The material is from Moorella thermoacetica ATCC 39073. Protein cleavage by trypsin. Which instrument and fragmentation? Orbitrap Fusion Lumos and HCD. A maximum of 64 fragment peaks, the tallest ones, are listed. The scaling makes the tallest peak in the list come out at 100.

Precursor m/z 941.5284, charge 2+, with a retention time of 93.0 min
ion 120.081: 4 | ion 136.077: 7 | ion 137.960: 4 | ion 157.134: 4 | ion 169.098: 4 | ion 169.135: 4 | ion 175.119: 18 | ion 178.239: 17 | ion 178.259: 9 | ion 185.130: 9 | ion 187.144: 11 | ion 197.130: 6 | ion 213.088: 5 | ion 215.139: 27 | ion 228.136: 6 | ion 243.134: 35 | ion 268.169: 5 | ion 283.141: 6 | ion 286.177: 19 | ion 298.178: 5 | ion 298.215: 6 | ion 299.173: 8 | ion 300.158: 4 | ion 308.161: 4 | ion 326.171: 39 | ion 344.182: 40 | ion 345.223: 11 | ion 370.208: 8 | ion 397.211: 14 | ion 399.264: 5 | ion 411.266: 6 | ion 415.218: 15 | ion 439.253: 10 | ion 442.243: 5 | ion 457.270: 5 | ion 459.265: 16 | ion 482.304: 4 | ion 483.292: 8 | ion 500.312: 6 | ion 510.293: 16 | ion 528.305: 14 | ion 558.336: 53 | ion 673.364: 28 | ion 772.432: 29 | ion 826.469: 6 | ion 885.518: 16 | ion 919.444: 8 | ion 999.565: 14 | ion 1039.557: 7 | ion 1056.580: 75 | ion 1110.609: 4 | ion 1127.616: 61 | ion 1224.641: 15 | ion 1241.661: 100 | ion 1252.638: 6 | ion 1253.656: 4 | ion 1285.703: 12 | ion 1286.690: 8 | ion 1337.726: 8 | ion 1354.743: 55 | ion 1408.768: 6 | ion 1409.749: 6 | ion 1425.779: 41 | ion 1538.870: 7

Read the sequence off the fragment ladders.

Neutral precursor mass: 1881.042 Da, from m/z 941.5284 at charge 2+.

The y ladder begins at 19.018 (water plus a proton) and is read from the C-terminus:
y1 175.119: +156.101 = R
y3 345.223: +170.104 = a gap (could be A + V, or G + L/I, in either order)
y4 459.265: +114.042 = N
y5 558.336: +99.071 = V
y6 673.364: +115.028 = D
y7 772.432: +99.068 = V
y8 885.518: +113.086 = L/I
y9 999.565: +114.047 = N
y10 1056.580: +57.015 = G
y11 1127.616: +71.036 = A
y12 1241.661: +114.045 = N
y13 1354.743: +113.082 = L/I
y14 1425.779: +71.036 = A
y15 1538.870: +113.091 = L/I
Intact peptide (MH+) less the final y ion: 343.18 = unidentified residues

b ladder, read from the N-terminal end, beginning with a proton (1.007):
b2 243.134: +242.127 = a gap (could be E + L/I, or K + N, in either order)
b3 344.182: +101.048 = T
b4 457.270: +113.088 = L/I
b5 528.305: +71.035 = A
b? 826.469: +298.164 = unidentified residues
b? 1110.609: +284.140 = a gap (could be F + H, or Q + R, in either order)

That gives [242.127]TLALNAGNLVDVN[170.104]R; these steps do not settle the rest. L stands for leucine or isoleucine, which have the same mass.

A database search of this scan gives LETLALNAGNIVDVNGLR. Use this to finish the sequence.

Gap 242.127 -> LE (242.127)
Gap 170.104 -> GL (170.106)
Whole peptide: calculated 1881.032 Da, measured 1881.042.

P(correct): 99%
Fragment matches: 175.119 -> y1, 345.223 -> y3, 459.265 -> y4, 558.336 -> y5, 673.364 -> y6, 772.432 -> y7, 885.518 -> y8, 999.565 -> y9, 1056.580 -> y10, 1127.616 -> y11, 1241.661 -> y12, 1354.743 -> y13, 1425.779 -> y14, 1538.870 -> y15, 243.134 -> b2, 344.182 -> b3, 457.270 -> b4, 528.305 -> b5, 826.469 -> b8, 1110.609 -> b11, 442.243 -> y4-NH3, 1039.557 -> y10-NH3, 1224.641 -> y12-NH3, 1337.726 -> y13-NH3, 1408.768 -> y14-NH3, 326.171 -> b3-H2O, 439.253 -> b4-H2O, 510.293 -> b5-H2O, 215.139 -> a2, 500.312 -> a5, 157.134 -> LA-CO internal, 185.130 -> LA internal, 228.136 -> LN internal, 286.177 -> TLA internal, 298.215 -> LAL internal, 299.173 -> ALN internal, 370.208 -> ALNA internal, 415.218 -> ETLA internal